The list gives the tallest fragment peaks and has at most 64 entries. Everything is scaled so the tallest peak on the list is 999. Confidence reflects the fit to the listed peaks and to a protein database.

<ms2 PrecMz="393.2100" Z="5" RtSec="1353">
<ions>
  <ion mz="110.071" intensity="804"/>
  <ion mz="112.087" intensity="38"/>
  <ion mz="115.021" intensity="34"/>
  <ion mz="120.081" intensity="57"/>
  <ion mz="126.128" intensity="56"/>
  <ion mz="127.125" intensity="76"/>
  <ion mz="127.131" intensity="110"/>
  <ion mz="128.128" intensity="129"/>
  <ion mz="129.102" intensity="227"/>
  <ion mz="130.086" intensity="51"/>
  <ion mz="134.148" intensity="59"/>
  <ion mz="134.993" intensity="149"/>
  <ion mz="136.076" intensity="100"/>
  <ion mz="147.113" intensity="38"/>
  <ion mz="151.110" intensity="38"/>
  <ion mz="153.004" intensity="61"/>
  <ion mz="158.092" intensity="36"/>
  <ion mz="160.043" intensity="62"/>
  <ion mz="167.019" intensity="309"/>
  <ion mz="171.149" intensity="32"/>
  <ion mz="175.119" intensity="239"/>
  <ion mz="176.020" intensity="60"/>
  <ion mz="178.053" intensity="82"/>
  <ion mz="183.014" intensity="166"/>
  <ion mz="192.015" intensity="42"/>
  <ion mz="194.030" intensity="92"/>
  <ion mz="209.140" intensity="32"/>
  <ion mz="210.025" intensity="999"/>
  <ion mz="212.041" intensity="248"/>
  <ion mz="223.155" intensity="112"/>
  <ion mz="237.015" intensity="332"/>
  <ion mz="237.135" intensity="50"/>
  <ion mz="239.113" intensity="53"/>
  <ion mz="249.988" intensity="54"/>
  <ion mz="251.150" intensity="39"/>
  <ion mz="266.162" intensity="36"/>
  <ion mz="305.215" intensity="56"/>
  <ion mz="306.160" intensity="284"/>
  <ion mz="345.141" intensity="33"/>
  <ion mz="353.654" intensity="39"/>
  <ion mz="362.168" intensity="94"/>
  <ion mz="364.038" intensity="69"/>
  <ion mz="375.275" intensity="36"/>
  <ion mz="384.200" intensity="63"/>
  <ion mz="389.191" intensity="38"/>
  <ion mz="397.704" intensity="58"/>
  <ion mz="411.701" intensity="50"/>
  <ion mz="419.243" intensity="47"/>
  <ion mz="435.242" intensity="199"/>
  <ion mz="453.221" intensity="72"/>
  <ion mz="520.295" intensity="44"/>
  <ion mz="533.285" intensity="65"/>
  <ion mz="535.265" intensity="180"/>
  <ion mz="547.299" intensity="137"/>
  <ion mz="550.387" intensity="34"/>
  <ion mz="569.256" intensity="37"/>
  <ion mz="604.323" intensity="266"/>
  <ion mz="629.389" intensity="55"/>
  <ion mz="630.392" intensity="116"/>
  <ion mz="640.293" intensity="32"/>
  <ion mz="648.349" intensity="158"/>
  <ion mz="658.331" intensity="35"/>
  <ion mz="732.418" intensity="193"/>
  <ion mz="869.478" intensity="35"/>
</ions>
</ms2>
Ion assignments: 175.119 y1 +R, 306.160 y2 +M, 419.243 y3 +I, 533.285 y4 +N, 604.323 y5 +A, 732.418 y6 +K, 869.478 y7 +H, 435.242 y7^2, 520.295 y9^2 +AV, 362.168 b6^2, 411.701 b7^2 +V, 158.092 y1-17, 353.654 b6-17^2, 453.221 b8-18^2, 110.071 Imm-H, 112.087 Imm-R-17
Assignment: NNHRSNVTAVHKANIMR - 0.99
PTMs: none | Formula: C80H136N32O24S | Error: +0.5 ppm | Share of listed intensity explained: 33% | Source protein: Isocitrate dehydrogenase [NAD] subunit alpha, mitochondrial (Idh3a, Q9D6R2) | Residues: 189-205 | Observed mass: 1961.014 Da

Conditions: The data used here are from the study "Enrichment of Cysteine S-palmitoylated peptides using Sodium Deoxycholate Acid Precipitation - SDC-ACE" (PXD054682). Species listed for the study: Acyrthosiphon pisum and Mus musculus. Conditions of this sample: material: tissue membrane protein fraction (pooled TMT mix of six tissues); tmt channels: kidney, heart, brain, liver, brown adipose tissue, white adipose tissue (2 replicates each), tissue mixture; extract: SDC-ACE enriched de-palmitoylated peptides; method: TMTpro labelling, high pH RP fractionation, Orbitrap Exploris 480, HCD; fraction: high pH fraction 01. Protein cleavage by trypsin. Spectra were acquired by HCD fragmentation.